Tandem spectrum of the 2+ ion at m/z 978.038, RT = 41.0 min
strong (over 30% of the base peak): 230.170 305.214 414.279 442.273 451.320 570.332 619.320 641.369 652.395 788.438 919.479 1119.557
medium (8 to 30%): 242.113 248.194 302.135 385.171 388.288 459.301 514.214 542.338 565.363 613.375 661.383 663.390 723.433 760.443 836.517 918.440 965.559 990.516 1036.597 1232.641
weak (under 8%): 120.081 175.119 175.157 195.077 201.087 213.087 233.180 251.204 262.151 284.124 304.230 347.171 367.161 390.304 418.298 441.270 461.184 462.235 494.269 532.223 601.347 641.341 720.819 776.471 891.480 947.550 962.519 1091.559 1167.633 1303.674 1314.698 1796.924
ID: [TMTpro]-HQAFMAELASNK[TMTpro]
P(correct): 99%
PTMs: a TMTpro tag on the N-terminus and a TMTpro tag on K12
Theoretical neutral mass: 1954.0592 Da
Share of listed intensity explained: 72%
Backbone bonds with an ion: 11 of 11
Protein match: Spectrin beta chain (Sptbn1, A6JQC5)
Precursor neutral mass: 1954.061 Da
Order taken from the database: none
Identified fragments: 120.081: immonium F | 201.087: internal AE | 305.214: whole tag | 347.171: internal QAF | 414.279: a1 | 442.273: b1 | 451.320: y1 | 542.338: a2 | 565.363: y2 | 570.332: b2 | 613.375: a3 | 641.369: b3 | 652.395: y3 | 723.433: y4 | 760.443: a4 | 788.438: b4 | 836.517: y5 | 891.480: a5 | 919.479: b5 | 947.550: y6-H2O | 962.519: a6 | 965.559: y6 | 990.516: b6 | 1036.597: y7 | 1091.559: a7 | 1119.557: b7 | 1167.633: y8 | 1232.641: b8 | 1303.674: b9 | 1314.698: y9

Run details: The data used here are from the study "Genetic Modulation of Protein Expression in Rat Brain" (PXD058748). Sample origin: Rattus norvegicus. Sample conditions: material: whole brain. Digestion protease: trypsin. Recorded with HCD fragmentation (instrument: Orbitrap Fusion).